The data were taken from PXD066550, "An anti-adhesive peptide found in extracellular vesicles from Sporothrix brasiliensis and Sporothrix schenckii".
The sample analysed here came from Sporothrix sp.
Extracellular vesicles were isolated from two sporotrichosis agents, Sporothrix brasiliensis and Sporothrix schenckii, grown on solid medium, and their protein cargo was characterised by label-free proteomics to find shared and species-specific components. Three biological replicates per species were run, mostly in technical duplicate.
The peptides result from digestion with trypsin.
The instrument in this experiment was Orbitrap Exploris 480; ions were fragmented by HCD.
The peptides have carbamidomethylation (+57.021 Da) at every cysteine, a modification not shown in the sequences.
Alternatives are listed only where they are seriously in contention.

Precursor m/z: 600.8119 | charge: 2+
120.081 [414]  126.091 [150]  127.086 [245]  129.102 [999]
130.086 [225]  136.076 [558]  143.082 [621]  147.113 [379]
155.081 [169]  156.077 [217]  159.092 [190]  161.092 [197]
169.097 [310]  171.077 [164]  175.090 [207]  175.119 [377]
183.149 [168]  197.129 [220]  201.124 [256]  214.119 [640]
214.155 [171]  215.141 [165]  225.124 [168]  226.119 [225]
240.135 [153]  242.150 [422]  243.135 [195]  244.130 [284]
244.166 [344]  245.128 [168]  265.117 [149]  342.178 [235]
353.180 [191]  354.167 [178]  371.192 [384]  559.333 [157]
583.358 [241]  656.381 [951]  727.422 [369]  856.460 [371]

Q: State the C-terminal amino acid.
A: K, that is, lysine.

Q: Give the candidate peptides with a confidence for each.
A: AAAMEAPPAMLK
Chance of being right: 99%

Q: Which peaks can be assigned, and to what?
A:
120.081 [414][?]  126.091 [150][?]  127.086 [245][?]  129.102 [999][y1-H2O]
130.086 [225][y1-NH3]  136.076 [558][?]  143.082 [621][b2]  147.113 [379][y1]
155.081 [169][?]  156.077 [217][?]  159.092 [190][?]  161.092 [197][?]
169.097 [310][?]  171.077 [164][?]  175.090 [207][?]  175.119 [377][?]
183.149 [168][?]  197.129 [220][?]  201.124 [256][?]  214.119 [640][b3]
214.155 [171][?]  215.141 [165][?]  225.124 [168][?]  226.119 [225][?]
240.135 [153][?]  242.150 [422][?]  243.135 [195][?]  244.130 [284][?]
244.166 [344][?]  245.128 [168][?]  265.117 [149][?]  342.178 [235][?]
353.180 [191][?]  354.167 [178][?]  371.192 [384][?]  559.333 [157][y5]
583.358 [241][?]  656.381 [951][y6]  727.422 [369][y7]  856.460 [371][y8]

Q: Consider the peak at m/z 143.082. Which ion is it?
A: The peak at m/z 143.082 is b2: the first 2 residues (AA), charge 1+.

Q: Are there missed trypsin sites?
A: The peptide contains none.

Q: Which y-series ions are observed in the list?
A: y1, y5, y6, y7 and y8.

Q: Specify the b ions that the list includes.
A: b2 and b3.